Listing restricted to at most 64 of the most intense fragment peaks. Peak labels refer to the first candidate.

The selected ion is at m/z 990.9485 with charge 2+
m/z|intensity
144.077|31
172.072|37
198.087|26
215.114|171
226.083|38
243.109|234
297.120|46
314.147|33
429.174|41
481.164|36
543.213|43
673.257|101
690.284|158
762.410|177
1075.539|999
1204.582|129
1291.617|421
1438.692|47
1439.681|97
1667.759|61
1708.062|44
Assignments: y(8)+ 762.41, y(11)+ 1075.54, y(12)+ 1204.58, y(13)+ 1291.62, y(14)+ 1438.69, y(16)+ 1667.76, b(1)+ 172.07, b(2)+ 243.11, b(3)+ 314.15, b(4)+ 429.17, b(5)+ 543.21, b(6)+ 690.28, b(2)-NH3+ 226.08, b(3)-NH3+ 297.12, b(6)-NH3+ 673.26, a(1)+ 144.08, a(2)+ 215.11
Candidates, best first:
* (cam)-NAADNFSEPSESSGAITAR	80%
* another sequence or form	20%

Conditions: Sample: Mus musculus. The sample: material: soleus muscle fiber sarcoplasm, laser-microdissected; extract: tryptic digest. Peptides were generated by digestion with trypsin. Instrument for these spectra: Q Exactive.